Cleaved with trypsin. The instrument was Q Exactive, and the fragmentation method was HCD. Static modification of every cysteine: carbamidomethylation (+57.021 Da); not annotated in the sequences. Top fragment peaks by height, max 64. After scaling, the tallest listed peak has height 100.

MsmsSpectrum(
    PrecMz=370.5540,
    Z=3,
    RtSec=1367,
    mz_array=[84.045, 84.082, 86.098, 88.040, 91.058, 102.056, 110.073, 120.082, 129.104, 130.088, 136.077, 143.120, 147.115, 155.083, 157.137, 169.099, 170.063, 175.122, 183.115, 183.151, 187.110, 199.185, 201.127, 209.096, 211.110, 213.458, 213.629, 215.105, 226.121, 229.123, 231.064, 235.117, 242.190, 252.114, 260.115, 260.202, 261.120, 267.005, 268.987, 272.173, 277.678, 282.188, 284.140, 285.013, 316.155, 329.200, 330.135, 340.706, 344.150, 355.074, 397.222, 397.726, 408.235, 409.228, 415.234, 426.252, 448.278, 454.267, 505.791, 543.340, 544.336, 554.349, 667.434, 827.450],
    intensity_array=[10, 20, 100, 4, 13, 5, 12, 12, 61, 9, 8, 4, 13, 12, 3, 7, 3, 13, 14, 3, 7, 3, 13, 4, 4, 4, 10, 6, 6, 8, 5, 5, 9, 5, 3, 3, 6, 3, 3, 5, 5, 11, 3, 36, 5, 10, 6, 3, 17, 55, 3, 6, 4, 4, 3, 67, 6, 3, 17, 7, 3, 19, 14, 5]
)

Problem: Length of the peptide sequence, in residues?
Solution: A total of 10 residues.

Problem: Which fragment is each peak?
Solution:
175.122	y1 +R
329.200	y3 +PG
426.252	y4 +P
213.629	y4++
554.349	y5 +K
277.678	y5++
667.434	y6 +L
448.278	y8++ +DI
505.791	y9++ +D
215.105	b2 +VD
330.135	b3 +D
409.228	y4-NH3
187.110	a2
344.150	internal-DDI
84.082	Imm-K-NH3
86.098	Imm-L/I
88.040	Imm-D

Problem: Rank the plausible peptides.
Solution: {"VDDILKPPGR": "99%"}

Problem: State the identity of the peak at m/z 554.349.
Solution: The ion y5 accounts for m/z 554.349: the last 5 residues (KPPGR), charge 1+.

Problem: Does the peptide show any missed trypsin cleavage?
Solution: No, none.

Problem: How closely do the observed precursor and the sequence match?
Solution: The calculated value is m/z 370.5486, and the resulting error is +14.5 ppm.